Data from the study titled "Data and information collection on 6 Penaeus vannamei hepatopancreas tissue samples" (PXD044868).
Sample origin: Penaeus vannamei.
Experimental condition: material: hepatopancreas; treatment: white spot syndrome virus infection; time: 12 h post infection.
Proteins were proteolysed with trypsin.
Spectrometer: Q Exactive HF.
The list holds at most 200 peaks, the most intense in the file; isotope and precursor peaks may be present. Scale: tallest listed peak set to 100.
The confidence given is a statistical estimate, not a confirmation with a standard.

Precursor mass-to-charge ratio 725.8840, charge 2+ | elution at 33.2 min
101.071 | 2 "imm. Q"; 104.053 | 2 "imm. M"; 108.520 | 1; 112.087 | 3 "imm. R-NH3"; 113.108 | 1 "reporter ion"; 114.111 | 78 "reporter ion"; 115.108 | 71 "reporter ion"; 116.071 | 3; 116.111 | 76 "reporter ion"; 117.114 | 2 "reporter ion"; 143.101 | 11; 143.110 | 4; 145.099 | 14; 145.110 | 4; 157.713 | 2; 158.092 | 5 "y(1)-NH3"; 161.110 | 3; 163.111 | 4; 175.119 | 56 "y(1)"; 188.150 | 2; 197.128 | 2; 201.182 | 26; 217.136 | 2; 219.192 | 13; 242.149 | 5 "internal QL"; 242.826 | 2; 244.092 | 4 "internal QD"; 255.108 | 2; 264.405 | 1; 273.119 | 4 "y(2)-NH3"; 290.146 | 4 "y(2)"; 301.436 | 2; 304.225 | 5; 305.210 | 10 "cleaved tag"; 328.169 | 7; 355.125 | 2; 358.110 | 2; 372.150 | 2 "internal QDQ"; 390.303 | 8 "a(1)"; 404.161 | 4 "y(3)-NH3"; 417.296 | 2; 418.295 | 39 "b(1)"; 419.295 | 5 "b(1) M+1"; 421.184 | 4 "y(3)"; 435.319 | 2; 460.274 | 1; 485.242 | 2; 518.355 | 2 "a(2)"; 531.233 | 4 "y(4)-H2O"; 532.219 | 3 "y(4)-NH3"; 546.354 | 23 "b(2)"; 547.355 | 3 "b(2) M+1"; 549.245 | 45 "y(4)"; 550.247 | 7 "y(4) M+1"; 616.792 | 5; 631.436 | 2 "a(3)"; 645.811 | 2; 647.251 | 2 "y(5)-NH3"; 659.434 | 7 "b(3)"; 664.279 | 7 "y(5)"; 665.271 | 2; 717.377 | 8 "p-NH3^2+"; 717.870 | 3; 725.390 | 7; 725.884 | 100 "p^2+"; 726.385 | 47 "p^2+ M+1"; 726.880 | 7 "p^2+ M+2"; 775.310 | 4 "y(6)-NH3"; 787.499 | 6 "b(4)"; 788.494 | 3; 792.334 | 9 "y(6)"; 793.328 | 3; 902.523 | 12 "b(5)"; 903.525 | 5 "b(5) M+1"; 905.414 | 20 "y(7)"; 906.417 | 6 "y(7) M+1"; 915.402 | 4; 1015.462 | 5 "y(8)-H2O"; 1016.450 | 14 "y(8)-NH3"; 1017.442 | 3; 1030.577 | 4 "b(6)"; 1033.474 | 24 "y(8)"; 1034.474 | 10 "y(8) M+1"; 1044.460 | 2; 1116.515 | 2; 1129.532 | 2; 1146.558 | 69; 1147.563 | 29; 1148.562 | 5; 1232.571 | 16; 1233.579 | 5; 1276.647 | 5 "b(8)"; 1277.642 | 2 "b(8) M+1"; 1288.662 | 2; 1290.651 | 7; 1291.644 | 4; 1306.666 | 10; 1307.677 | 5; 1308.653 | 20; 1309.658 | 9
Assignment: (itraq8)-LQLQDQMDR 99%
Mods: an iTRAQ 8-plex tag on the N-terminus | Elemental formula: C53[13C]7H103N18[15N]O20S | Precursor error: -1.3 ppm | Backbone bonds with an ion: 8 of 8